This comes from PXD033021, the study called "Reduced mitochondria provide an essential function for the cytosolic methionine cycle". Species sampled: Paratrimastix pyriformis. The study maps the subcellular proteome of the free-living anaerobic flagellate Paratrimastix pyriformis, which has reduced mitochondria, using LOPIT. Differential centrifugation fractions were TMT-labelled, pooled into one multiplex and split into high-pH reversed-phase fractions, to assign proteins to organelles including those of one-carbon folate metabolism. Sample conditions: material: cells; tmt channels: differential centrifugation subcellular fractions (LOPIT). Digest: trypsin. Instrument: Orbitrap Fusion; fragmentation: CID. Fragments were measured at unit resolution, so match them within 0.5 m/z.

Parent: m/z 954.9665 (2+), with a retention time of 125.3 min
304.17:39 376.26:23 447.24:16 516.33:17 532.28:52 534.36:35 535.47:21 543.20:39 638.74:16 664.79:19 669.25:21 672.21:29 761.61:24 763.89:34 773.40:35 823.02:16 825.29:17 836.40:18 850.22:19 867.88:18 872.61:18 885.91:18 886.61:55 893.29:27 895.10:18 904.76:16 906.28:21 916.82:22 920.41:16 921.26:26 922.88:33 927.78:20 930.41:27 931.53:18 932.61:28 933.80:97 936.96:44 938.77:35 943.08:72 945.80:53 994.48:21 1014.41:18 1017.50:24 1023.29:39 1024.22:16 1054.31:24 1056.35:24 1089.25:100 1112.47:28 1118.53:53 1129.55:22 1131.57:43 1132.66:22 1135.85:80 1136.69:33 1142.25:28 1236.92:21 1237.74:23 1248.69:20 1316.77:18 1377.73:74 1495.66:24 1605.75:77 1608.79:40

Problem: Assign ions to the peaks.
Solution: b12 1605.75, b10 1377.73, b6 886.61, p-H2O++ 945.80, y4 532.28, b8 1131.57, y13 1608.79, y2 304.17, b3 543.20, y8 1023.29, b5 773.40, b4 672.21, b7 1017.50, y12 1495.66, y10 1237.74, b8 isotope 1132.66, y8 isotope 1024.22

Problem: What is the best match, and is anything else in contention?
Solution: (+229.16)-ALEETLMNMDIDER
Chance of being right: 99%

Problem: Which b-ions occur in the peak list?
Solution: b3, b4, b5, b6, b7, b8, b10 and b12.

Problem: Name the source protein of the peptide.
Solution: Chs5-Arf1p-binding protein BUD7/BCH1 (PAPYR_5687, A0ABQ8UGX9), residues 700 to 713.